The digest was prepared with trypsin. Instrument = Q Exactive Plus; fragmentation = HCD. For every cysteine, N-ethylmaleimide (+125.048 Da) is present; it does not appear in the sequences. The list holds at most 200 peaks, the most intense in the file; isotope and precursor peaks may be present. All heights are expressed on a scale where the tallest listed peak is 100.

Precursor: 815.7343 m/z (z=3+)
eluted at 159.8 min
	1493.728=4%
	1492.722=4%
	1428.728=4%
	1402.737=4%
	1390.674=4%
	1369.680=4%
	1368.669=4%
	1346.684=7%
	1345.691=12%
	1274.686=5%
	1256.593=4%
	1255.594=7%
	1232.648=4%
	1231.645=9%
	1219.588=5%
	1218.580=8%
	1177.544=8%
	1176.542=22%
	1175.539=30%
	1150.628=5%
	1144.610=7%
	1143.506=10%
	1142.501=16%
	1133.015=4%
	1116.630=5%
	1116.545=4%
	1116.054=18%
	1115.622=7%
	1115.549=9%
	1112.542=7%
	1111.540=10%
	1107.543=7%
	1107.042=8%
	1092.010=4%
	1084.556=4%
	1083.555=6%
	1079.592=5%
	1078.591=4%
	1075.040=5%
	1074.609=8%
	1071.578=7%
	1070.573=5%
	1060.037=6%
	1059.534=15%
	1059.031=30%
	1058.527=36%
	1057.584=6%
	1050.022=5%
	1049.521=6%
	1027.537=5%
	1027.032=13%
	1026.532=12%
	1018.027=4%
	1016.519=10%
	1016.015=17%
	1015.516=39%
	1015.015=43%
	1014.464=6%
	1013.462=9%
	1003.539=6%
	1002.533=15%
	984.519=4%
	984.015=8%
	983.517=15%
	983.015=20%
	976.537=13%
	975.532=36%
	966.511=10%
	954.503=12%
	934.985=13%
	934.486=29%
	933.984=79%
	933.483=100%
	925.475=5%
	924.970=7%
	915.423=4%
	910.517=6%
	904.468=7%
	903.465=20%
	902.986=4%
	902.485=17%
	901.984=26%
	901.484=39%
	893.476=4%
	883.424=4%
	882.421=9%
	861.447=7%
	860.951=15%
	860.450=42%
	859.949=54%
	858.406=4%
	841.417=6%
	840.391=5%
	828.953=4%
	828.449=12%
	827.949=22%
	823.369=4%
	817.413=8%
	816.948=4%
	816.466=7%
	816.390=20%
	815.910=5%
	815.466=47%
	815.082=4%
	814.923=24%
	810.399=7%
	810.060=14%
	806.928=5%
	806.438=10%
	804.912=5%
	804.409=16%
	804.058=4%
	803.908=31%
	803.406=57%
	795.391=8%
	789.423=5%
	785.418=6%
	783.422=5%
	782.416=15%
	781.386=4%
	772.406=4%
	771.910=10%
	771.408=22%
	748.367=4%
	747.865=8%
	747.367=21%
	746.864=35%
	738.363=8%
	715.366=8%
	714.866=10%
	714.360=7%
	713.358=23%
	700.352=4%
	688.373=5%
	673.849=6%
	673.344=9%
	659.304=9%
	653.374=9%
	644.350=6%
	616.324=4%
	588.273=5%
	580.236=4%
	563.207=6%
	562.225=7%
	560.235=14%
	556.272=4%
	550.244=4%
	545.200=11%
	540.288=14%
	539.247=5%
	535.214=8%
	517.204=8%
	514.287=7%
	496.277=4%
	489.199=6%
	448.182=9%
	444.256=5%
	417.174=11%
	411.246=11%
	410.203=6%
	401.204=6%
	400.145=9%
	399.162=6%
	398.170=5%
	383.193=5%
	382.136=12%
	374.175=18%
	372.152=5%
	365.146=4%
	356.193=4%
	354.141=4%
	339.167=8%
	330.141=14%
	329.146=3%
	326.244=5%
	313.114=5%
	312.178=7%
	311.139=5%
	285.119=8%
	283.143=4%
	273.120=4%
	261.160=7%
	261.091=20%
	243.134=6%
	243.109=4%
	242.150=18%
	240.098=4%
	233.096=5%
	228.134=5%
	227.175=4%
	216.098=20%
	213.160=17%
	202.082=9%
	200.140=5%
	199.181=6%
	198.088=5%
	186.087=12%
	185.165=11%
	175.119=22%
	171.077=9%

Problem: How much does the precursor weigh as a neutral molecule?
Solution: 2444.181 Da, from (m/z − 1.00728) × 3.

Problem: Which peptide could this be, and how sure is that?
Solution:
* SGANSYFLLM[Oxidation]NSSFKEIEVHR: 0.99

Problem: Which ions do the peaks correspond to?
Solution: 175.12 is y1; 186.09 is AN internal; 198.09 is b3-H2O; 199.18 is LL-CO internal; 202.08 is NS internal; 216.10 is b3; 227.18 is LL internal; 243.11 is GAN internal; 243.13 is EI internal; 261.16 is FL internal; 273.12 is ANS internal; 283.14 is YF-CO internal; 311.14 is YF internal; 312.18 is y2; 313.11 is b4-NH3; 330.14 is b4; 365.15 is NSY internal; 398.17 is SYF internal; 399.16 is b5-H2O; 400.15 is b5-NH3; 411.25 is y3; 417.17 is b5; 540.29 is y4; 562.23 is b6-H2O; 563.21 is b6-NH3; 580.24 is b6; 616.32 is y10^2; 653.37 is y5; 673.34 is y11^2; 673.85 is y11^2 M+1; 714.87 is y12-CH4SO^2; 715.37 is y12-CH4SO^2 M+1; 746.86 is y12^2; 747.37 is y12^2 M+1; 747.87 is y12^2 M+2; 748.37 is y12^2 M+3; 771.41 is y13-CH4SO^2; 771.91 is y13-CH4SO^2 M+1; 772.41 is y13-CH4SO^2 M+2; 782.42 is y6; 783.42 is y6 M+1; 803.41 is y13^2; 803.91 is y13^2 M+1; 804.41 is y13^2 M+2; 804.91 is y13^2 M+3; 810.06 is precursor-NH3^3; 810.40 is precursor-NH3^3 M+1; 823.37 is b8-NH3; 827.95 is y14-CH4SO^2; 828.45 is y14-CH4SO^2 M+1; 828.95 is y14-CH4SO^2 M+2; 840.39 is b8; 859.95 is y14^2; 860.45 is y14^2 M+1; 860.95 is y14^2 M+2; 861.45 is y14^2 M+3; 893.48 is y7-NH3; 901.48 is y15-CH4SO^2; 901.98 is y15-CH4SO^2 M+1; 902.49 is y15-CH4SO^2 M+2; 902.99 is y15-CH4SO^2 M+3; 910.52 is y7; 924.97 is y15-NH3^2; 925.48 is y15-NH3^2 M+1; 933.48 is y15^2; 933.98 is y15^2 M+1; 934.49 is y15^2 M+2; 934.99 is y15^2 M+3; 983.02 is y16-CH4SO^2; 983.52 is y16-CH4SO^2 M+1; 984.02 is y16-CH4SO^2 M+2; 984.52 is y16-CH4SO^2 M+3; 1015.02 is y16^2; 1015.52 is y16^2 M+1; 1016.02 is y16^2 M+2; 1016.52 is y16^2 M+3; 1026.53 is y17-CH4SO^2; 1027.03 is y17-CH4SO^2 M+1; 1027.54 is y17-CH4SO^2 M+2; 1049.52 is y17-H2O^2; 1050.02 is y17-H2O^2 M+1; 1057.58 is y8; 1058.53 is y17^2; 1059.03 is y17^2 M+1; 1059.53 is y17^2 M+2; 1060.04 is y17^2 M+3; 1083.56 is y18-CH4SO^2; 1107.04 is y18-NH3^2; 1107.54 is y18-NH3^2 M+1; 1115.55 is y18^2; 1116.05 is y18^2 M+1; 1144.61 is y9; 1231.65 is y10; 1232.65 is y10 M+1; 1345.69 is y11; 1346.68 is y11 M+1; 1428.73 is y12-CH4SO; 1492.72 is y12; 1493.73 is y12 M+1
Further peaks fit a co-eluting peptide: ALSEILVNTANSAVAR (2+, m/z 814.95): 401.20 is b4; 514.29 is b5; 688.37 is y7; 789.42 is y8; 903.47 is y9; 1002.53 is y10; 1115.62 is y11